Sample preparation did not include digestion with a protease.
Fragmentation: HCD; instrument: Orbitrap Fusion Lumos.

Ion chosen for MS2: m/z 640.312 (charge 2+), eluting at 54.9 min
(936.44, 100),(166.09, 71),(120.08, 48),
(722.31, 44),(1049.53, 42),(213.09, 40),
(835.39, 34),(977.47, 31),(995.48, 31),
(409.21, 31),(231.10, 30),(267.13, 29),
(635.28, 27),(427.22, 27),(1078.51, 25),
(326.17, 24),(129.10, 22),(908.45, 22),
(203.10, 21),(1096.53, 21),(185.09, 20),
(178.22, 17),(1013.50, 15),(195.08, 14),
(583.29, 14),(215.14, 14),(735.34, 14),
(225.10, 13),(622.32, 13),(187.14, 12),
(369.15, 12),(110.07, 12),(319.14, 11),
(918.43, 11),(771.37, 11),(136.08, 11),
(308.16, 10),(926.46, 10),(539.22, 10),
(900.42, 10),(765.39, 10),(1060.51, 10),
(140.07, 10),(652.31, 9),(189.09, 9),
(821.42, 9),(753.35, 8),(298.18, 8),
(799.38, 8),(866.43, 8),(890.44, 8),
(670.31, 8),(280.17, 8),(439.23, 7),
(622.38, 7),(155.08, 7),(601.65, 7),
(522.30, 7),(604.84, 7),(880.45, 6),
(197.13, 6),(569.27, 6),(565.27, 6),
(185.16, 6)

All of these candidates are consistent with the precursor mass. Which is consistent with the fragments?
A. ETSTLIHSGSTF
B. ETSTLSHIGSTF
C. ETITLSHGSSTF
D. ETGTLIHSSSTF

The answer is C.

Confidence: 99%
Peak identities: y1 = 166.09 | y2 = 267.13 | y6 = 635.28 | y7 = 722.31 | y8 = 835.39 | y9 = 936.44 | y10 = 1049.53 | b2 = 231.10 | b9 = 926.46 | b10 = 1013.50 | y9-H2O = 918.43 | b2-H2O = 213.09 | b3-H2O = 326.17 | b4-H2O = 427.22 | b8-H2O = 821.42 | b9-H2O = 908.45 | b10-H2O = 995.48 | b11-H2O = 1096.53 | a2 = 203.10 | int(TI-CO) = 187.14 | int(ST) = 189.09 | int(TI-H2O) = 197.13 | int(TI) = 215.14 | int(SH) = 225.10 | int(SHGS) = 369.15 | int(TLSH) = 439.23 | Imm-H = 110.07 | Imm-F = 120.08